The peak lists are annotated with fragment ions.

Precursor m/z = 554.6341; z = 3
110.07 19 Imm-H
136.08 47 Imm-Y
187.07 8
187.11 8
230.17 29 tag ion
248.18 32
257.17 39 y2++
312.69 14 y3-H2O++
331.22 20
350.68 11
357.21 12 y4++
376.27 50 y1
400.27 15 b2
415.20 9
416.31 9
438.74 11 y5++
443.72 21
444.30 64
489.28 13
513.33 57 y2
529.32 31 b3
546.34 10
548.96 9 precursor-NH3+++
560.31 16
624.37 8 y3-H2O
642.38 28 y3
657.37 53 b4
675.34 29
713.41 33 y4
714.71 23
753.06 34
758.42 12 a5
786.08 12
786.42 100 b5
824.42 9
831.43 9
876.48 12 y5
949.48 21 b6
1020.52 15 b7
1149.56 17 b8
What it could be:
#1 (tmt)-VAEQEYAEHK(tmt), 99%
Modified residues: a TMT 6/10/11-plex tag on the N-terminus and a TMT 6/10/11-plex tag on K10
Chemical formula: C68[13C]8H118N16[15N]2O23
Explained intensity: 65%
Backbone bonds with an ion: 8 of 9
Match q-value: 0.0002
Species: Chaetomium thermophilum
Residues whose order the peaks leave open: V1-A2
Further peaks fit a co-eluting peptide: (tmt)-FHGEEGVDAGGVTR (3+), giving y5 489.28, y6 560.31, y7 675.34, y9 831.43

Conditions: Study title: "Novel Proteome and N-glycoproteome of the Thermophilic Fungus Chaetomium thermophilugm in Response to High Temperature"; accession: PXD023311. Source organism: Thermochaetoides thermophila. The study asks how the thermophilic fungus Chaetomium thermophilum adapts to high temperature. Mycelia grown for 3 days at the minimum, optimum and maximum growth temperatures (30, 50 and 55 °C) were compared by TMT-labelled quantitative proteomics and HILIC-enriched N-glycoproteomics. Sample conditions: strain: CGMCC 3.17990; material: mycelium; medium: CCM medium; time: 3 days growth; temperature: 30, 50 and 55 °C mixed in one TMT set; fraction: 3. The proteins underwent trypsin digestion. The instrument in this experiment was Q Exactive Plus; ions were fragmented by HCD.